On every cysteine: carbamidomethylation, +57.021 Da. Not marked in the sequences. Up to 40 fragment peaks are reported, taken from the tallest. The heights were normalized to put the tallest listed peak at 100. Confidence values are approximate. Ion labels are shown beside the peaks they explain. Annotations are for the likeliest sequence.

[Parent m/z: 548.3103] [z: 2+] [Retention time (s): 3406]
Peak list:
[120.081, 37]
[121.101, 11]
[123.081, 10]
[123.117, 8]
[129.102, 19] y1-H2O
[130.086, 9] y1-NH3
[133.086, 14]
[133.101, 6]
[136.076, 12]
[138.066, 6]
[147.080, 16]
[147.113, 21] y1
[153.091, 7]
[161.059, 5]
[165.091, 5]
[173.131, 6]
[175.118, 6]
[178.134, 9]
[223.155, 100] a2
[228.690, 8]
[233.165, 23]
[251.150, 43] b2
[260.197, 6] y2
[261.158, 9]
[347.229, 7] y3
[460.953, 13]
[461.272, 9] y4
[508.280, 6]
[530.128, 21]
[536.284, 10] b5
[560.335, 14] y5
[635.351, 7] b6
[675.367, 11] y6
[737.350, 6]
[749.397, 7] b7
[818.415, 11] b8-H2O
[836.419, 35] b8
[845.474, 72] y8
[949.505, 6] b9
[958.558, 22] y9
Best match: HIGIDVNSIK [very strong, 99%]
Mods: none; Formula: C48H82N14O15; Theoretical neutral mass: 1094.6084 Da; Bond coverage: 8 of 9; Order taken from the database: G3-I4

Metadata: Enzyme: trypsin. MS2 spectra: HCD, acquired on Q Exactive HF.